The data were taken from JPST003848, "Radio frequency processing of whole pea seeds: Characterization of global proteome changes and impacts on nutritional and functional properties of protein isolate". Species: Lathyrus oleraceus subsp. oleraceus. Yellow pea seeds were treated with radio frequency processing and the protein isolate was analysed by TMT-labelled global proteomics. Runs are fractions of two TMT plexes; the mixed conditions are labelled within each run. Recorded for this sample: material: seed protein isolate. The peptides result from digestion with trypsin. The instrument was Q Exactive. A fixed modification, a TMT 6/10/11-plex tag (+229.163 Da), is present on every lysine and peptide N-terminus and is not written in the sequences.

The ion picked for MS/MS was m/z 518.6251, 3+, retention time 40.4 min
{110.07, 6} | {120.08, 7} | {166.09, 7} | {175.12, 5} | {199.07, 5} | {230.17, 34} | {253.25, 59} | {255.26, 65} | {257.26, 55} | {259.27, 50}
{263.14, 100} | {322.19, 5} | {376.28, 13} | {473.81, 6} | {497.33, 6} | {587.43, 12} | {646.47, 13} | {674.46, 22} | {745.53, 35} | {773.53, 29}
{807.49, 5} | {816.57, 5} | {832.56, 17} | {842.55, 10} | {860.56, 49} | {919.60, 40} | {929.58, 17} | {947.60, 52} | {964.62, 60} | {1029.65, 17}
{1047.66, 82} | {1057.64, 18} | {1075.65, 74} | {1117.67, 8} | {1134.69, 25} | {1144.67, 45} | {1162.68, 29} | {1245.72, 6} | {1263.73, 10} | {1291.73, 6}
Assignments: 166.09 = y1 | 263.14 = y2 | 587.43 = b1 | 674.46 = b2 | 773.53 = b3 | 860.56 = b4 | 947.60 = b5 | 1075.65 = b6 | 1162.68 = b7 | 1291.73 = b8 | 842.55 = b4-H2O | 929.58 = b5-H2O | 1057.64 = b6-H2O | 1144.67 = b7-H2O | 646.47 = a2 | 745.53 = a3 | 832.56 = a4 | 919.60 = a5 | 1047.66 = a6 | 1134.69 = a7 | 1263.73 = a8 | 120.08 = imm F | 230.17 = whole tag
Putative peptide: KSVSSQSEPF
P(correct): 0.99
Other candidates: -
PTMs: only the fixed ones
Elemental formula: C63[13C]8H114N14[15N]2O22
Bonds covered: 9 of 9
Source protein: Cupin type-1 domain-containing protein (KIW84_050644, A0A9D4WHZ2)
Residues: 245-254
Observed mass: 1552.853 Da
Stretches of unproven order: none